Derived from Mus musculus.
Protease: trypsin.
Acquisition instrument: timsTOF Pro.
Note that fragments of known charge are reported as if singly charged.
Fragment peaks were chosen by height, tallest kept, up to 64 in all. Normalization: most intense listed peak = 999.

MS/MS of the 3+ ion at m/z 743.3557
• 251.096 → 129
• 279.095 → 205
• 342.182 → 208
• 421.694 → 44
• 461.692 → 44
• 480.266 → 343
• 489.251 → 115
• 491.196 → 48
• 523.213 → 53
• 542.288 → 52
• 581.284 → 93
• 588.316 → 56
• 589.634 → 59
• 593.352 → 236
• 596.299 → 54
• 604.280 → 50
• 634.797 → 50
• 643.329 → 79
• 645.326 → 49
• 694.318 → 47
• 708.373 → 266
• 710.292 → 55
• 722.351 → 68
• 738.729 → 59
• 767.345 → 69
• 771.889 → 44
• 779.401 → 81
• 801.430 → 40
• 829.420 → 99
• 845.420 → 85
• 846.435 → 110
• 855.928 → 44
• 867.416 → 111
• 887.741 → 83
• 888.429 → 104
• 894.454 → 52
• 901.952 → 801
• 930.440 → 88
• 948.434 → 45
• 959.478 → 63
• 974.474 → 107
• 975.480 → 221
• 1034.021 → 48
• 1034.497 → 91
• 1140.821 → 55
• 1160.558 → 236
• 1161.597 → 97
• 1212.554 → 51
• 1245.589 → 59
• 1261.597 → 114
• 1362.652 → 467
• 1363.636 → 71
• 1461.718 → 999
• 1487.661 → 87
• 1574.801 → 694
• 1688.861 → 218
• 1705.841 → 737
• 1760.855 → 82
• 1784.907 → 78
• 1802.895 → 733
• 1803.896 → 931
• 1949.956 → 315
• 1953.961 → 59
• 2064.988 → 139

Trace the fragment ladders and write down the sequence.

The precursor at m/z 743.3557, charge 3+, has a neutral mass of 2227.045 Da.

The y series is read from the C-terminus and starts from water plus a proton (19.018):
y 480.266: +461.248 = a gap, not read here
y 593.352: +113.086 = L/I
y 708.373: +115.021 = D
y 974.474: +266.101 = possibly E + H
y 1160.558: +186.084 = W
y 1261.597: +101.039 = T
y 1362.652: +101.055 = T
y 1461.718: +99.066 = V
y 1574.801: +113.083 = L/I
y 1705.841: +131.040 = M
y 1802.895: +97.054 = P
y 1949.956: +147.061 = F
y 2064.988: +115.032 = D
Subtract the last y ion from the whole peptide (MH+): 163.06 = Y

From the N-terminus, the b series, with one proton (1.007) as its origin:
b2 279.095: +278.088 = possibly D + Y, or M + M(+15.99)
b4 523.213: +244.118 = possibly F + P, or L/I + M
b6 767.345: +244.132 = possibly F + P, or L/I + M

These singly charged ions give only part of the sequence: YDFPMLVTTW[gap 266.101]DL[gap 461.248]. L is written for L/I.

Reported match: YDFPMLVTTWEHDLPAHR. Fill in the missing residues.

The gap of 266.101 is EH, calculated 266.102.
The gap of 461.248 is PAHR, calculated 461.250.
The whole peptide comes to 2227.052 Da, against 2227.045 measured.

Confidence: secure
Ion assignments:
480.266	y4
593.352	y5
708.373	y6
974.474	y8
1160.558	y9
1261.597	y10
1362.652	y11
1461.718	y12
1574.801	y13
1705.841	y14
1802.895	y15
901.952	y15++
1949.956	y16
975.480	y16++
2064.988	y17
279.095	b2
523.213	b4
767.345	b6
722.351	y12-H2O++
779.401	y13-NH3++
1784.907	y15-H2O
342.182	int(PML)
489.251	int(FPML)
491.196	int(DFPM)
1803.896	y15 iso1